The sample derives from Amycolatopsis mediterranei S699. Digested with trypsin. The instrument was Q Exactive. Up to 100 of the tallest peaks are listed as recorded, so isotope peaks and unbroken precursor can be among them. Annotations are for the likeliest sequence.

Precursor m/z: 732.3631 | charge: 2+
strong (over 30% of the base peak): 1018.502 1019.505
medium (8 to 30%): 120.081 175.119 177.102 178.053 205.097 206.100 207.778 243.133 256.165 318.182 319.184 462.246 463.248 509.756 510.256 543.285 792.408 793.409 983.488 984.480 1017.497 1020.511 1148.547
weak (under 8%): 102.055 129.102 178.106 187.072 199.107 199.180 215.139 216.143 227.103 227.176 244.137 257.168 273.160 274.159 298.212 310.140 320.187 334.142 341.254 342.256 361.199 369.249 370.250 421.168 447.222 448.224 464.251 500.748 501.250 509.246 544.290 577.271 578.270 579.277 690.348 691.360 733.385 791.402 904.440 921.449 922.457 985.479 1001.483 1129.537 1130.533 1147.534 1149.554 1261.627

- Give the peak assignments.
  175.119 (y1); 361.199 (y2); 462.246 (y3); 577.271 (y4); 690.348 (y5); 791.402 (y6); 1017.497 (y8); 509.246 (y8 2+); 205.097 (b2); 318.182 (b3); 447.222 (b4); 500.748 (y8-NH3 2+); 1129.537 (y9-NH3); 984.480 (b9-H2O); 177.102 (a2); 102.055 (E immonium); 120.081 (F immonium); 178.106 (a2 13C); 501.250 (y8-NH3 2+ 13C); 985.479 (b9-H2O 13C)

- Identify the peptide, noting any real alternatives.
  GFIEPETLDTWR
Match confidence: 0.99
Alternatives: none found

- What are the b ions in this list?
  b2, b3 and b4.

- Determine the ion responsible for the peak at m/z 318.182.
  For m/z 318.182, the assignment is b3: the first 3 residues (GFI), charge 1+.

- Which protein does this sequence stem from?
  Transketolase (RAM_03325, A0A9R0NRC3), residues 74 to 85.

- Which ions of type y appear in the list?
  y1, y2, y3, y4, y5, y6 and y8.